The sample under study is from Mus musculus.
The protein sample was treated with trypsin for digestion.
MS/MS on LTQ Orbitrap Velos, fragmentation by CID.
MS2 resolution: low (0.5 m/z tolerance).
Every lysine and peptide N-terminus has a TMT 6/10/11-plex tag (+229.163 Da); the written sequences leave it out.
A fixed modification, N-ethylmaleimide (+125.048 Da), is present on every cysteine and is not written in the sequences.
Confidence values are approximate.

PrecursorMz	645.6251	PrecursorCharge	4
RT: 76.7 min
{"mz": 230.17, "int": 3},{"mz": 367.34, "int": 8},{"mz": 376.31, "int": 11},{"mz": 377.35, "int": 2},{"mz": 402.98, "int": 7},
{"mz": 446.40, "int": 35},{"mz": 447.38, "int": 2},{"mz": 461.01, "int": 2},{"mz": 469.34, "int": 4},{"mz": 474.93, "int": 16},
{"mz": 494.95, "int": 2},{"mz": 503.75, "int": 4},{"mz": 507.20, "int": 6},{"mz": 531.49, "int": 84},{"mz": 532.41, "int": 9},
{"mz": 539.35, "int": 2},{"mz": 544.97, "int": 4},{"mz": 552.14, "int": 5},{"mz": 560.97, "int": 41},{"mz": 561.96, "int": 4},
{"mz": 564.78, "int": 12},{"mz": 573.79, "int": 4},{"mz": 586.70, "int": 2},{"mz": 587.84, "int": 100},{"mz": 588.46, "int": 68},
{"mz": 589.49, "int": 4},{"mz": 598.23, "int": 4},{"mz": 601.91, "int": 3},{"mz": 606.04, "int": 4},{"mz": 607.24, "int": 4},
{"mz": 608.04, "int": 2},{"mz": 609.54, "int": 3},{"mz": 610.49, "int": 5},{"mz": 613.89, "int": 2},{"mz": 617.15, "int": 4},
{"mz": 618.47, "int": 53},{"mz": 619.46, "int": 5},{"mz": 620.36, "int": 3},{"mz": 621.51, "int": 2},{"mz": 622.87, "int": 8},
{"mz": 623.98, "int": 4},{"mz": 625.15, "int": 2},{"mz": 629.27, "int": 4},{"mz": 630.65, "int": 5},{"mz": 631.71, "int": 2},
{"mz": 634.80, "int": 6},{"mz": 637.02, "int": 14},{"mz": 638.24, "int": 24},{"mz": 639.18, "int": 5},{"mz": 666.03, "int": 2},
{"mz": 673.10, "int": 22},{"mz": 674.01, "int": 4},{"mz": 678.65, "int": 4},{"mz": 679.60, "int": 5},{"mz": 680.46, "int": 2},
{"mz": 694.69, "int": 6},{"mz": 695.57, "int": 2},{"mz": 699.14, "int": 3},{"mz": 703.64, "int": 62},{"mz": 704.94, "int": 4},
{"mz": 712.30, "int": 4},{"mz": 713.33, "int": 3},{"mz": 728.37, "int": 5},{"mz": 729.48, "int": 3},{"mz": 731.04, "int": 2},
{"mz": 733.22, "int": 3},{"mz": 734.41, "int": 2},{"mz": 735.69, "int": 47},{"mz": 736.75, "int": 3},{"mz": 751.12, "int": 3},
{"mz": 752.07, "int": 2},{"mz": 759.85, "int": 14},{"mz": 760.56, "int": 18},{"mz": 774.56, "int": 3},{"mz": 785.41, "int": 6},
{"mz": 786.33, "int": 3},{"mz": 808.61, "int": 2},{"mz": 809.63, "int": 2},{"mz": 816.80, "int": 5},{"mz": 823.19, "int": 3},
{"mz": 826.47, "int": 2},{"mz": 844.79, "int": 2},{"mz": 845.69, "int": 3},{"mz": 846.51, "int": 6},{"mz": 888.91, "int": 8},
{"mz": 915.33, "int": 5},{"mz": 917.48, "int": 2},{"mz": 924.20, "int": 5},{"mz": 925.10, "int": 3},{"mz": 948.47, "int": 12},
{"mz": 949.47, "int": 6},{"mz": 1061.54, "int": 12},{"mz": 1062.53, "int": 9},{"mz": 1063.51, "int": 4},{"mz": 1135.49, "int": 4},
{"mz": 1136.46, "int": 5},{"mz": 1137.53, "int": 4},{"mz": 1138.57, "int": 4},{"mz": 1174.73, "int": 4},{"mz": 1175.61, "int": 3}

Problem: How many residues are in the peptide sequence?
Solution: The peptide is 18 residues long.

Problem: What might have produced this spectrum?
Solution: NDLGVGYLLLGDNDSAKK
Confidence: 99%

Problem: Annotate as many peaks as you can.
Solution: 587.84: b9^2+, 531.49: b8^2+, 703.64: y9^2+, 618.47: y7^2+ or y13^3+, 560.97: y6^2+, 446.40: y4^2+, 673.10: b11^2+, 474.93: b7^2+, 759.85: y10^2+, 1061.54: b8, 948.47: b7, 376.31: y1, 1062.53: b8 M+1, 888.91: b15^2+ or y12-H2O^2+, 785.41: b6, 949.47: b7 M+1, 728.37: b5, 1174.73: b9, 629.27: b4, 1175.61: b9 M+1, 786.33: b6 M+1, 377.35: y1 M+1